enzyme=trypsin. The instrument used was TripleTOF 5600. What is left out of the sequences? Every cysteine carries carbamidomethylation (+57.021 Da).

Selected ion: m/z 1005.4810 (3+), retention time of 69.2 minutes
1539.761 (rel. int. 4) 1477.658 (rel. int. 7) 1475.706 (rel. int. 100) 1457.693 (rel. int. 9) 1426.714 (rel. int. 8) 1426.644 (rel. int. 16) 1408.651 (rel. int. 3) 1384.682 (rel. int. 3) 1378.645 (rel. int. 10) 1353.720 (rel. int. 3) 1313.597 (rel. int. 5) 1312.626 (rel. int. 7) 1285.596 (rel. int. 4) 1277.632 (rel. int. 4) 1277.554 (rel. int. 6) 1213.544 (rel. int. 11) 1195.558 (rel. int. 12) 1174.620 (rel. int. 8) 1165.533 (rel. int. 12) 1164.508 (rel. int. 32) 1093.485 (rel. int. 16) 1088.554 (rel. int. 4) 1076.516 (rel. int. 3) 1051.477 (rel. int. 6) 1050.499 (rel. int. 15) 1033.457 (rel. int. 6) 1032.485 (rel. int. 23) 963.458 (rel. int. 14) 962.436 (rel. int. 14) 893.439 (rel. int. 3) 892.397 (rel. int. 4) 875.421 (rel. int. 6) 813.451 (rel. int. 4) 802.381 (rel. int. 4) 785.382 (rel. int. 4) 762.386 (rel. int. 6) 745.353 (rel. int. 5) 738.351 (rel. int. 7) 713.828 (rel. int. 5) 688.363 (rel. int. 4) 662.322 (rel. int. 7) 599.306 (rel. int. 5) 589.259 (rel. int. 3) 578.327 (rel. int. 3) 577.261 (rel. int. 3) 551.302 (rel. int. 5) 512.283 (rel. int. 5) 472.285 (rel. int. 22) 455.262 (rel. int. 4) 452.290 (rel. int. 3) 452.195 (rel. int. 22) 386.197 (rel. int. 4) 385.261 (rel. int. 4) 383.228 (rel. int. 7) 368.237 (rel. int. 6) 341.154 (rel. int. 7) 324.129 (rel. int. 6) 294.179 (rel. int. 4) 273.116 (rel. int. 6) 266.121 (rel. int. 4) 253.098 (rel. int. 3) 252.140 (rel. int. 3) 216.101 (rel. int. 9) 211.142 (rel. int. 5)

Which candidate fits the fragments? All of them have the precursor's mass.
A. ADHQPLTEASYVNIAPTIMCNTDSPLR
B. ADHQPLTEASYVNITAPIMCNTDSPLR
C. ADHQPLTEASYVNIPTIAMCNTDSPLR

Selected: C, ADHQPLTEASYVNIPTIAMCNTDSPLR. The b and y ions that match come to 17 for A, 17 for B and 19 for C.

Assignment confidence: confident
What each peak is: 266.121 [b5-H2O++], 324.129 [b3+], 383.228 [int(PTIA)], 385.261 [y3+], 452.195 [b4+], 455.262 [y4-NH3+], 472.285 [y4+], 599.306 [int(PLTEAS)], 662.322 [b6+], 688.363 [y6+], 713.828 [b13++], 738.351 [y13++], 745.353 [b7-H2O+], 785.382 [y7-NH3+], 962.436 [y8+], 963.458 [b9+], 1032.485 [b10-H2O+], 1033.457 [b10-NH3+], 1050.499 [b10+], 1093.485 [y9+], 1164.508 [y10+], 1195.558 [b11-H2O+], 1213.544 [b11+], 1312.626 [b12+], 1378.645 [y12+], 1408.651 [b13-H2O+], 1426.644 [b13+], 1457.693 [y13-H2O+], 1475.706 [y13+], 1539.761 [b14+]